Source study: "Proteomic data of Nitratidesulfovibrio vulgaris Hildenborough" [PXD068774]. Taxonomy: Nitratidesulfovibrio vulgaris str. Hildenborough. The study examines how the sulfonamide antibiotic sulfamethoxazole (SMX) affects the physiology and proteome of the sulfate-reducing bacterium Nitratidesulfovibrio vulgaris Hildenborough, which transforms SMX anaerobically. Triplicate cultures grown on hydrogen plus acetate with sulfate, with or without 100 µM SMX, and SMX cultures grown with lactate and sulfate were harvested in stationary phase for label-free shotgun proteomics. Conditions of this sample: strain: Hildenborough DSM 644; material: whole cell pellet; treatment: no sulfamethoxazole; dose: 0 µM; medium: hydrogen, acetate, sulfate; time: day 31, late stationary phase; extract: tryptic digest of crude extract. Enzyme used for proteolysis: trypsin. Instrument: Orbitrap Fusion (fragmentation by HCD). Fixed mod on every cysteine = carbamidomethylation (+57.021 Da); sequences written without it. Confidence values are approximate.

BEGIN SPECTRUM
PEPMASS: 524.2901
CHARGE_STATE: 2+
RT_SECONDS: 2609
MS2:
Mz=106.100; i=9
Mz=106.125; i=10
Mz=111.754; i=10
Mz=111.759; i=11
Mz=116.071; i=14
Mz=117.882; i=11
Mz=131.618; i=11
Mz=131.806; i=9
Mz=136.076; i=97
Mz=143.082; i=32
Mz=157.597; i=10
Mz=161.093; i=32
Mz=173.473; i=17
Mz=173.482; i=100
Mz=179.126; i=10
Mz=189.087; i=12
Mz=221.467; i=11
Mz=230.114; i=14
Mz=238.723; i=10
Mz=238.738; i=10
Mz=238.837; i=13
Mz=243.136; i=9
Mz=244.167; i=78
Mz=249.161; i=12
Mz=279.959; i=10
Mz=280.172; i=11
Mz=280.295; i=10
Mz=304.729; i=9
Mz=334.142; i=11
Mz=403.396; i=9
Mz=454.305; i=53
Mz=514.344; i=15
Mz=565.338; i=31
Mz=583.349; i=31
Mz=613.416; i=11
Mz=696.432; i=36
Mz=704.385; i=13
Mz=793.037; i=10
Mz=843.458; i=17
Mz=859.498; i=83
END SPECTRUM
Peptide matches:
#1 STYLEPLPK | 0.99
Mods: none; Calculated mass: 1046.5648 Da; Cleavages seen: 5 of 8; Source protein: DNA polymerase I (polA, Q72ES3); Neutral mass: 1046.566 Da
Assignments: [(136.08, "immonium Y"), (859.50, "y7"), (244.17, "y2"), (454.31, "y4"), (696.43, "y6"), (161.09, "a2"), (583.35, "y5"), (565.34, "y5-H2O"), (189.09, "b2"), (334.14, "b3-H2O"), (243.14, "int(LE)")]